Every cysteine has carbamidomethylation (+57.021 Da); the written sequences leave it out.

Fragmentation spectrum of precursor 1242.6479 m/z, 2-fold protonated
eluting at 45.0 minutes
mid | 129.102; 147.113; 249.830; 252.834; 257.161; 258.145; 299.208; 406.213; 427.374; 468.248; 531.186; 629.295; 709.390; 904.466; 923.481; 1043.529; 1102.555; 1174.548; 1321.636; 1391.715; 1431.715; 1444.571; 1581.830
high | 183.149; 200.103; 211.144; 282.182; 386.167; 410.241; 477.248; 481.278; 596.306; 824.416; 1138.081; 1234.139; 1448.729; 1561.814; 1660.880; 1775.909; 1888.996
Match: PIAQADIDVLGGQFRPVTEAMQK
Chance of being right: 99%
Alternatives: n/a
PTMs: none
Elemental formula: C109H178N30O34S
Mass error: -1.2 ppm
Matched intensity: 83%
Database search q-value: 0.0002
Stretches of unproven order: P1-I2, G12-R15, P16-E19, M21-Q22
Identified fragments: 147.11 -> y1 +K; 406.21 -> y3 +MQ; 477.25 -> y4 +A; 1391.72 -> y12; 1448.73 -> y13 +G; 1561.81 -> y14 +L; 1660.88 -> y15 +V; 1775.91 -> y16 +D; 1889.00 -> y17 +I; 211.14 -> b2 +PI; 282.18 -> b3 +A; 410.24 -> b4 +Q; 481.28 -> b5 +A; 596.31 -> b6 +D; 709.39 -> b7 +I; 824.42 -> b8 +D; 923.48 -> b9 +V; 1581.83 -> b15; 129.10 -> y1-H2O; 257.16 -> y2-H2O; 258.15 -> y2-NH3; 1431.72 -> y13-NH3; 183.15 -> a2; 1234.14 -> parent-NH3^2; 200.10 -> int AQ; 386.17 -> int AQAD; 629.30 -> int PVTEAM

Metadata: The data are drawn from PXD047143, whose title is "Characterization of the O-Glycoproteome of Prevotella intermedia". The biological material was derived from Prevotella intermedia ATCC 25611 = DSM 20706. The sample: strain: ATCC 25611. The enzyme used for digestion was trypsin. Instrument | Orbitrap Fusion Lumos.